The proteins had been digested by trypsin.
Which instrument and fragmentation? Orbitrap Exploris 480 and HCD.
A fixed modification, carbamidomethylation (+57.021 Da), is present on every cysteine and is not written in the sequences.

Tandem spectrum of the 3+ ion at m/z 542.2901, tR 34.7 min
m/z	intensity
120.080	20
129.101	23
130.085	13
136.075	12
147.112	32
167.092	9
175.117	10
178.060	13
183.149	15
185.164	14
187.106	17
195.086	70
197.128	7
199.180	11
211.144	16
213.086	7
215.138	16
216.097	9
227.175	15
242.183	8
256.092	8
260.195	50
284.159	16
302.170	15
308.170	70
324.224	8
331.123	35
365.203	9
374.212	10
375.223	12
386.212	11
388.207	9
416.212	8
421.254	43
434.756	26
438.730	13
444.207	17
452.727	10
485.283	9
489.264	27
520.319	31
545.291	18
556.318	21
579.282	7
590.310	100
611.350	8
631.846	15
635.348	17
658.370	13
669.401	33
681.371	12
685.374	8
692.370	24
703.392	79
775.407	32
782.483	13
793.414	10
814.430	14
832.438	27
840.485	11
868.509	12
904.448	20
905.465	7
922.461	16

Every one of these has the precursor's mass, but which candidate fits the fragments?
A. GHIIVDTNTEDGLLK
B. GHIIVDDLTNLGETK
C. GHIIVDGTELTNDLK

It is C, GHIIVDGTELTNDLK. The counts of b and y ions that match are 9 for A, 6 for B and 15 for C.

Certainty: 0.99
Annotated peaks: 147.112 [y1], 260.195 [y2], 375.223 [y3], 489.264 [y4], 590.310 [y5], 703.392 [y6], 832.438 [y7], 195.086 [b2], 308.170 [b3], 421.254 [b4], 520.319 [b5], 635.348 [b6], 692.370 [b7], 793.414 [b8], 922.461 [b9], 129.101 [y1-H2O], 130.085 [y1-NH3], 242.183 [y2-H2O], 814.430 [y7-H2O], 775.407 [b8-H2O], 388.207 [b8-H2O^2+], 904.448 [b9-H2O], 452.727 [b9-H2O^2+], 167.092 [a2], 197.128 [int LT-H2O], 199.180 [int II-CO], 215.138 [int LT], 216.097 [int TN], 227.175 [int II], 331.123 [int TND], 444.207 [int LTND]